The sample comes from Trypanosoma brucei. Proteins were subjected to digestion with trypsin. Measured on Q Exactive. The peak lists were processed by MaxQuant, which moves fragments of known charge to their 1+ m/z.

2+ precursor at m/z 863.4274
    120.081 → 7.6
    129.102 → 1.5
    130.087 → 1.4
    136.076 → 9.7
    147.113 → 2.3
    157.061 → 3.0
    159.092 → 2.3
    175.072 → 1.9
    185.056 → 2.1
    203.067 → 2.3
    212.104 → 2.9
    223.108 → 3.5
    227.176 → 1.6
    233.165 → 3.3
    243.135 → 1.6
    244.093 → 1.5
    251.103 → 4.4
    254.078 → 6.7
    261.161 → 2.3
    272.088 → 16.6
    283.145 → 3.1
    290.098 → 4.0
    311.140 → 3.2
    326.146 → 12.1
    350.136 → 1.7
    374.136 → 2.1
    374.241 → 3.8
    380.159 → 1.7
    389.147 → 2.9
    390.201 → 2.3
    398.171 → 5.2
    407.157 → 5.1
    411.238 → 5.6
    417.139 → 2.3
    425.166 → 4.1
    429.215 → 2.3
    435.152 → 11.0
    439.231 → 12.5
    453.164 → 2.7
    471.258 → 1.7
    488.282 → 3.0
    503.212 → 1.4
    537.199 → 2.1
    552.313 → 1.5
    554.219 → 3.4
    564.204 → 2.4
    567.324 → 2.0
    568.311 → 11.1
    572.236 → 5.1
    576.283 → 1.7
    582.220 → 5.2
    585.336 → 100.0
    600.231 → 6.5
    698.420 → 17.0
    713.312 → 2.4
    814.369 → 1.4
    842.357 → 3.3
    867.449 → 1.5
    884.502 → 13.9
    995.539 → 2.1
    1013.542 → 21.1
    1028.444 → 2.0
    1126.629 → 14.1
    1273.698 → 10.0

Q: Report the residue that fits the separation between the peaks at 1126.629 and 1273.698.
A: Measured gap 147.069 versus residue mass 147.068: a match to phenylalanine (F).

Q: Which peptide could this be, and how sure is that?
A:
1. N(deam)SSYFIEWIPNNIK [very strong, 99%]

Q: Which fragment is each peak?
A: 147.11 [y1]; 374.24 [y3]; 488.28 [y4]; 585.34 [y5]; 698.42 [y6]; 884.50 [y7]; 1013.54 [y8]; 1126.63 [y9]; 1273.70 [y10]; 203.07 [b2]; 290.10 [b3]; 453.16 [b4]; 600.23 [b5]; 713.31 [b6]; 842.36 [b7]; 1028.44 [b8]; 129.10 [y1-H2O]; 130.09 [y1-NH3]; 471.26 [y4-NH3]; 568.31 [y5-NH3]; 995.54 [y8-H2O]; 185.06 [b2-H2O]; 272.09 [b3-H2O]; 435.15 [b4-H2O]; 582.22 [b5-H2O]; 175.07 [a2]; 425.17 [a4]; 572.24 [a5]; 814.37 [a7]; 212.10 [int PN]; 223.11 [int SY-CO]; 233.17 [int FI-CO]; 243.14 [int IE]; 251.10 [int SY]; 261.16 [int FI]; 283.15 [int YF-CO]; 311.14 [int YF]; 326.15 [int PNN]; 380.16 [int SYF-H2O]; 390.20 [int FIE]; 398.17 [int SYF]; 429.22 [int IEW]; 439.23 [int IPNN]; 576.28 [int FIEW]; 120.08 [immonium F]; 136.08 [immonium Y]; 159.09 [immonium W]